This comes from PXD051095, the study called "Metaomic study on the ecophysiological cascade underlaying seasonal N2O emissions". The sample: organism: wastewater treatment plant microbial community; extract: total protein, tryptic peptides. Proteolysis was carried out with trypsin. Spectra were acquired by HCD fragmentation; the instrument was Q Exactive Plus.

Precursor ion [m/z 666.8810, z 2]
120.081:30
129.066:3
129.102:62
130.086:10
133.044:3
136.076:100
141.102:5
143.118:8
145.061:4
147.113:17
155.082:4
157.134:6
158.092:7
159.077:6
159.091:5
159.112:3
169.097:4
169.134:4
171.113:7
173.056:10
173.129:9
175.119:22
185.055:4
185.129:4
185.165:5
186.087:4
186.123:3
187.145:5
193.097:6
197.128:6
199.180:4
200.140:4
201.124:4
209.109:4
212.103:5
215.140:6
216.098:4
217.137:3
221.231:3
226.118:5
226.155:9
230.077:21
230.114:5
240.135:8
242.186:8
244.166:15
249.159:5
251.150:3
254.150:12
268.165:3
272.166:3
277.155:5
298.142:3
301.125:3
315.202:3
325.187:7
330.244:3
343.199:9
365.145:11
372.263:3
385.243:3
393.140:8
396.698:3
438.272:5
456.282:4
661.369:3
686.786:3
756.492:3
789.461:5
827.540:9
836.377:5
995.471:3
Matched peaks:
147.11	y(1) +K
244.17	y(2) +P
372.26	y(3) +K
756.49	y(7)
827.54	y(8) +A
173.06	b(2) +DG
230.08	b(3) +G
393.14	b(4) +Y
129.10	y(1)-H2O
130.09	y(1)-NH3
226.16	y(2)-H2O
145.06	a(2)
365.15	a(4)
212.10	AGT-H2O internal
230.11	AGT internal
343.20	IAGT internal
385.24	GTII internal
136.08	imm(Y)
Best match: DGGYIAGTIIKPK, secure, 99%
Mods: none | Formula: C61H101N15O18 | Matched intensity: 50% | Cleavages seen: 8 of 12 | Residues the ladder does not order: D1-G2, G7-I10